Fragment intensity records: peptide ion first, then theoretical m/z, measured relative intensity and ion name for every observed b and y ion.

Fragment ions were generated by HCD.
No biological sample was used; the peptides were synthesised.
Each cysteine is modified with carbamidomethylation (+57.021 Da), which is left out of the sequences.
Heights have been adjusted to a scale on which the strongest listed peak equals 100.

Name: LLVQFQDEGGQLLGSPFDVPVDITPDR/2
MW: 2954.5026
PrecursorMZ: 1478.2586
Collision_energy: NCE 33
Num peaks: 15
175.119 40 y1
227.175 21 b2
326.244 8 b3
387.199 40 y3
454.302 6 b4
488.246 27 y4
601.330 61 y5
716.357 20 y6
912.479 100 y8
1011.547 44 y9
1126.574 5 y10
1370.695 27 y12
1457.727 7 y13
1514.749 16 y14
1627.833 7 y15

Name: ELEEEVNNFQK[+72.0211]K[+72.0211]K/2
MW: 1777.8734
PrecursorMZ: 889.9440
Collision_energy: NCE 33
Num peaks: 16
147.113 27 y1
243.134 45 b2
347.229 56 y2
372.177 17 b3
468.761 5 y6 2+
501.219 11 b4
547.345 75 y3
630.262 13 b5
675.404 38 y4
822.472 43 y5
936.515 43 y6
1050.558 100 y7
1149.626 42 y8
1278.669 29 y9
1407.711 23 y10
1536.754 9 y11

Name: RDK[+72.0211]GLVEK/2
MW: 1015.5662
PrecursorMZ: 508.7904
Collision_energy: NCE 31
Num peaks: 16
147.113 100 y1
265.140 5 b4 2+
272.135 18 b2
276.155 56 y2
321.682 8 b5 2+
371.216 2 b6 2+
375.224 9 y3
472.251 4 b3
488.308 2 y4
529.273 23 b4
545.329 1 y5
642.357 90 b5
741.425 97 b6
745.445 7 y6
860.472 2 y7
870.468 69 b7

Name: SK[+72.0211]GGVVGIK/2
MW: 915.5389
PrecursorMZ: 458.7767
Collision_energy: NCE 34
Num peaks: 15
147.113 16 y1
260.197 7 y2
288.155 13 b2
315.203 1 y7 2+
317.218 27 y3
345.177 5 b3
402.198 2 b4
415.261 10 y8 2+
416.287 16 y4
501.267 2 b5
515.355 2 y5
572.377 9 y6
629.398 100 y7
657.357 1 b7
829.514 3 y8

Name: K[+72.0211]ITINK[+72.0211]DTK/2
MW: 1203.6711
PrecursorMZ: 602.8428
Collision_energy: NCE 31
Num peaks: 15
147.113 7 y1
248.160 12 y2
314.207 22 b2
363.187 5 y3
415.255 14 b3
528.339 1 b4
563.304 8 y4
642.382 1 b5
677.346 31 y5
790.430 14 y6
842.498 1 b6
891.478 100 y7
957.525 1 b7
1004.562 13 y8
1058.573 1 b8

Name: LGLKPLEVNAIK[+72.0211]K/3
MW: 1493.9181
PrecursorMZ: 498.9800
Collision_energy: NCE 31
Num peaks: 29
147.113 100 y1
171.113 30 b2
206.650 2 b4 2+
230.660 1 y3 2+
255.176 3 b5 2+
266.179 2 y4 2+
284.197 12 b3
311.718 4 b6 2+
347.229 83 y2
376.239 20 b7 2+
412.292 5 b4
437.256 11 y7 2+
460.313 48 y3
482.795 7 b9 2+
509.345 4 b5
518.313 2 b10 2+
531.350 45 y4
542.324 11 y9 2+
606.372 19 y10 2+
622.429 19 b6
645.393 73 y5
691.424 11 y12 2+
744.461 30 y6
751.471 75 b7
850.540 12 b8
873.504 3 y7
964.583 7 b9
1083.641 21 y9
1148.704 1 b11

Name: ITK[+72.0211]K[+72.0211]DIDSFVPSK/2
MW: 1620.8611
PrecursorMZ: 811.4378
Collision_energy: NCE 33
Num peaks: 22
147.113 17 y1
215.139 6 b2
234.145 15 y2
331.198 100 y3
415.255 4 b3
430.266 10 y4
577.334 2 y5
615.371 3 b4
664.366 6 y6
704.372 6 y11 2+
730.398 6 b5
754.896 1 y12 2+
779.393 7 y7
843.482 1 b6
892.477 6 y8
958.509 1 b7
1007.504 22 y9
1045.541 1 b8
1192.610 1 b9
1207.620 21 y10
1407.737 6 y11
1508.784 1 y12

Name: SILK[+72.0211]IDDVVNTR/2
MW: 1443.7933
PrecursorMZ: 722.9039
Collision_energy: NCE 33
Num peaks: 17
175.119 15 y1
201.123 35 b2
276.167 3 y2
314.207 35 b3
390.210 9 y3
429.234 2 b7 2+
489.278 11 y4
514.324 10 b4
566.304 4 y9 2+
588.346 24 y5
622.846 2 y10 2+
627.408 1 b5
703.373 23 y6
818.400 70 y7
931.484 100 y8
1131.600 41 y9
1244.684 25 y10